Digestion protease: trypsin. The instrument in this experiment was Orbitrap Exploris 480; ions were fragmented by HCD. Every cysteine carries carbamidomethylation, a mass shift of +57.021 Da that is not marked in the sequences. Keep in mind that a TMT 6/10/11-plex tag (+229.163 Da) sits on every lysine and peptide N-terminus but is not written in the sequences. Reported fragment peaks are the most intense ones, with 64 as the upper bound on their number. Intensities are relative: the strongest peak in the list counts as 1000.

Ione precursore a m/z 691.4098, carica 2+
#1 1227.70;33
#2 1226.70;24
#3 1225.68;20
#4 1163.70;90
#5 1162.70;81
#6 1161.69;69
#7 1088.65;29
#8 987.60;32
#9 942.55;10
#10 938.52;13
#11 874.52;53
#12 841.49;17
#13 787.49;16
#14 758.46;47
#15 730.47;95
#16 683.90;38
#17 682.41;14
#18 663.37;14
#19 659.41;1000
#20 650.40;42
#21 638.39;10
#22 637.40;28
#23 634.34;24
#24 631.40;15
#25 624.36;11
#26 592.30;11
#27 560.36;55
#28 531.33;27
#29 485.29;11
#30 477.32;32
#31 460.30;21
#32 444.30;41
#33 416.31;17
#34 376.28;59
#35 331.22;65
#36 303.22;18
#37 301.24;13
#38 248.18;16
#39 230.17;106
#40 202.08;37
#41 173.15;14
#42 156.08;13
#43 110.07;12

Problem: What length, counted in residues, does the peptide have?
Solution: 8 residues.

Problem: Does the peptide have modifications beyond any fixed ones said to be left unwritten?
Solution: Yes, namely oxidation on M6.

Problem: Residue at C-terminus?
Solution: Lysine, symbol K.

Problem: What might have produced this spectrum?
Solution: TISQVM[Oxidation]TK, 0.99

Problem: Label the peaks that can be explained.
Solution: [(376.28, "y(1)"), (477.32, "y(2)"), (624.36, "y(3)"), (938.52, "y(6)"), (331.22, "b(1)"), (444.30, "b(2)"), (531.33, "b(3)"), (758.46, "b(5)"), (460.30, "y(2)-NH3"), (560.36, "y(3)-CH4SO"), (787.49, "y(5)-CH4SO"), (874.52, "y(6)-CH4SO"), (987.60, "y(7)-CH4SO"), (841.49, "b(6)-CH4SO"), (942.55, "b(7)-CH4SO"), (303.22, "a(1)"), (416.31, "a(2)"), (730.47, "a(5)"), (659.41, "parent-CH4SO²⁺"), (682.41, "parent-H2O²⁺"), (230.17, "cleaved tag")]